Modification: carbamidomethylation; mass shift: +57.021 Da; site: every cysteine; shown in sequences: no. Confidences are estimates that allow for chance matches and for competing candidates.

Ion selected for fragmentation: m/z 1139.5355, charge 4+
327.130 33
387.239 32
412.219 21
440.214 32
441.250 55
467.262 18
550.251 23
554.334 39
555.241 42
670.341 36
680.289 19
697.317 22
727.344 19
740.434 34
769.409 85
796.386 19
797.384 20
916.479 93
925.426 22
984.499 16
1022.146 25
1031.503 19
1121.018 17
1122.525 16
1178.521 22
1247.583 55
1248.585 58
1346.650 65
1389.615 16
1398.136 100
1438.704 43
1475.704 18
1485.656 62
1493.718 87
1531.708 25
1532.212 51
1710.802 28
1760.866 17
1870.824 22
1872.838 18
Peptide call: LEDGYPKDISEVFPGIPDNLDAAVECPKPECDEDSVIFFK 0.90
Modifications: only the fixed ones | Monoisotopic mass: 4554.1135 Da | Mass error: -0.1 ppm | Matched intensity: 66% | Bond coverage: 14 of 39 | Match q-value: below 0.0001 | Residues whose order the peaks leave open: L1-I9, S10-E11, P14-I16, P17-L20, A22-E25, P27-K28, P29-D32, E33-D34, S35-V36, F38-K40
Annotation: y24++ = 1398.136 | b13 = 1493.718 | b12 = 1346.650 | y12 = 1485.656 | b11 13C = 1248.585 | y3 = 441.250 | b11 = 1247.583 | y27++ 13C = 1532.212 | int. PDNLD = 555.241 | y4 = 554.334 | int. PKDISE = 670.341 | y6 = 740.434 | int. PDN = 327.130 | int. IPDN = 440.214 | y14 = 1710.802 | y27++ = 1531.708 | y20++ = 1178.521 | y15 = 1870.824 | b9 = 1031.503 | b13-H2O = 1475.704 | y19++ = 1121.018 | b16 = 1760.866 | y8 = 984.499 | y24-NH3++ = 1389.615

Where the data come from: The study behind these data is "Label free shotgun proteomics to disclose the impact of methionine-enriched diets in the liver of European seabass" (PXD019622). Species: Dicentrarchus labrax. European seabass juveniles were fed plant-based diets with four dietary methionine levels (0.77%, 1%, 1.36% and 1.66% w/w; 1% is the reference diet) for 85 days in triplicate tanks. Liver proteomes of three fish per tank (nine per diet) were compared by label-free shotgun proteomics to assess the hepatic response to methionine supplementation. The sample: material: liver; time: 85 days of feeding. The proteins were cleaved with trypsin. Measured on Q Exactive.